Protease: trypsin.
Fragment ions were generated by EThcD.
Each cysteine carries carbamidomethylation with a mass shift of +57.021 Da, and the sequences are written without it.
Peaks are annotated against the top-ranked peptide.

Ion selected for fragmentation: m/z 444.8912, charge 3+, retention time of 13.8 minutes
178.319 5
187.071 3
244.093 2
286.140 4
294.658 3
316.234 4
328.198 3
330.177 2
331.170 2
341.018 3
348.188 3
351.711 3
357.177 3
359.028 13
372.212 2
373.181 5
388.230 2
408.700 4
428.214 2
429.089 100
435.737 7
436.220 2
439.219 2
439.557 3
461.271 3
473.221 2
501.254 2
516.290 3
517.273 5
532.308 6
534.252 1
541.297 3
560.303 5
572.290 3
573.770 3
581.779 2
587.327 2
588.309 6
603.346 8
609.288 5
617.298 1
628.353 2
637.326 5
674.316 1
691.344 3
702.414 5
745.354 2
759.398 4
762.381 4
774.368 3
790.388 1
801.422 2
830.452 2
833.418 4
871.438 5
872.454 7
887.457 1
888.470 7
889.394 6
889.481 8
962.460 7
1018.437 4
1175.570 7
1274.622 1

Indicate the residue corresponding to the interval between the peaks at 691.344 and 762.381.
A difference of 71.037 is observed; it matches alanine (A), residue mass 71.037.

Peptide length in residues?
Residue count: 12.

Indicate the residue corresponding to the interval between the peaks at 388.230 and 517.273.
Gap: 129.043 | Match: glutamate (E) | Residue mass: 129.043

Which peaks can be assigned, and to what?
388.230 [y3], 517.273 [y4], 588.309 [y5], 294.658 [y5²⁺], 330.177 [y6²⁺], 790.388 [y7], 581.779 [y10²⁺], 617.298 [y11²⁺], 372.212 [z3], 501.254 [z4], 572.290 [z5], 774.368 [z7], 889.394 [z8], 1018.437 [z9], 573.770 [z10²⁺], 609.288 [z11²⁺], 674.316 [b6], 745.354 [b7], 373.181 [b7²⁺], 408.700 [b8²⁺], 473.221 [b9²⁺], 316.234 [c3], 560.303 [c5], 691.344 [c6], 762.381 [c7], 833.418 [c8], 962.460 [c9], 1175.570 [c11], 439.219 [precursor-NH3³⁺]

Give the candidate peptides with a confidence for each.
1. VAKEDMAAENVR (0.99)
Probably mixed in: ADVAAISNK, charge 2, m/z 444.74; its peaks: 187.071 [b2], 286.140 [b3], 348.188 [y3], 357.177 [b4], 428.214 [b5], 461.271 [y4], 532.308 [y5], 541.297 [b6], 603.346 [y6], 702.414 [y7]